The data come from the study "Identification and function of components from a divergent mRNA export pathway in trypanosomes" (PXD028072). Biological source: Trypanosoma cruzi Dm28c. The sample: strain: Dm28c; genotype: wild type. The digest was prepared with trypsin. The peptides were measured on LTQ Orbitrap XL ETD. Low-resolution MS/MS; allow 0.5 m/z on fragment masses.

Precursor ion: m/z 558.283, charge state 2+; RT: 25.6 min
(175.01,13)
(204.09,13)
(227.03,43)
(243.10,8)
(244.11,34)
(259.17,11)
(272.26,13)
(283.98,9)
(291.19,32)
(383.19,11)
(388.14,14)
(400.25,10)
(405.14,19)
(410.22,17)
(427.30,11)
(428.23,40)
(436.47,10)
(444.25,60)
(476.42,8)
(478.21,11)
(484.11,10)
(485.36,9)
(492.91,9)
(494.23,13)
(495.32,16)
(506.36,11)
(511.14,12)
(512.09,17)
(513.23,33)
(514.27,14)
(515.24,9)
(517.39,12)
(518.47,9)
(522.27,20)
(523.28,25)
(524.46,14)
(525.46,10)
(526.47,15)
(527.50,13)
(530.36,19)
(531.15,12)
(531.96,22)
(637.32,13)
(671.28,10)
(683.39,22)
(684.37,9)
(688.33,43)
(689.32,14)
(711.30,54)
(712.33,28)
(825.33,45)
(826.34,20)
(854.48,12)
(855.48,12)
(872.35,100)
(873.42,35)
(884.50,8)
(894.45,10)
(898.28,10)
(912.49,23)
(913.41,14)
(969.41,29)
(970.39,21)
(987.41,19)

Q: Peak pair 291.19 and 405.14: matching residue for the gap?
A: With a residue mass of 114.04, asparagine (N) matches the gap of 113.95.

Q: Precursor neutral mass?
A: 1114.551 Da; that is (m/z − 1.00728) times 2.

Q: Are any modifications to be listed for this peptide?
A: No reportable modification.

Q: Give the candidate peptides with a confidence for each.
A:
- SRPSPWNSGK, probability 99%

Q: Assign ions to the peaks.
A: 872.35 y8; 711.30 b6; 825.33 b7; 227.03 b2-NH3; 688.33 y6; 428.23 b4; 873.42 y8 isotope; 244.11 b2; 291.19 y3; 969.41 b9; 712.33 b6 isotope; 912.49 b8; 970.39 b9 isotope; 826.34 b7 isotope; 405.14 y4; 410.22 b4-H2O; 689.32 y6 isotope; 913.41 b8 isotope; 388.14 y4-NH3 or y7 2+; 204.09 y2; 400.25 a4; 894.45 b8-H2O; 671.28 y6-NH3

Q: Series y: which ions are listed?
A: y2, y3, y4, y6 and y8.

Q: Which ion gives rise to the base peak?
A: The peak at m/z 872.35 comes from y8, that is, the last 8 residues (PSPWNSGK), charge 1+.

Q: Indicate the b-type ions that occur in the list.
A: b2, b4, b6, b7, b8 and b9.